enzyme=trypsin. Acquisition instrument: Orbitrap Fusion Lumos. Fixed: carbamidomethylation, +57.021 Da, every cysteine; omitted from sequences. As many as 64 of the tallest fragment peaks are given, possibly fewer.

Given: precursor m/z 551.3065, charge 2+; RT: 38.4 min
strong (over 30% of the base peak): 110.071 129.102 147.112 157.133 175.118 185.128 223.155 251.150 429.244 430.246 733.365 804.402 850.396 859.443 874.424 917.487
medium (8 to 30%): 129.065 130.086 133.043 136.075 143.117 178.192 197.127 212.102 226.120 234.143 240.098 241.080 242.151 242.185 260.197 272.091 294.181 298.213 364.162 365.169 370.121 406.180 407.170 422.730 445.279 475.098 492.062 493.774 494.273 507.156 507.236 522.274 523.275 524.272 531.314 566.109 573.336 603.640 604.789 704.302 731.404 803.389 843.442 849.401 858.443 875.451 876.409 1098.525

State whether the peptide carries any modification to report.
No, there is none to report.

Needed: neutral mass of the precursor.
1100.598 Da, i.e. (m/z − 1.00728) × 2.

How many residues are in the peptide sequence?
Residues: 10.

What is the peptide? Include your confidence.
ALLACQGQLK, near certain, 99%

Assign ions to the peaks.
129.102 -> y1-H2O, 130.086 -> y1-NH3, 133.043 -> immonium C(cam), 147.112 -> y1, 157.133 -> a2, 185.128 -> b2, 242.185 -> y2-H2O, 260.197 -> y2, 298.213 -> b3, 445.279 -> y4, 573.336 -> y5, 733.365 -> y6, 804.402 -> y7, 917.487 -> y8

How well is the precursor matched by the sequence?
Against the calculated m/z of 551.3079, the error is -2.5 ppm.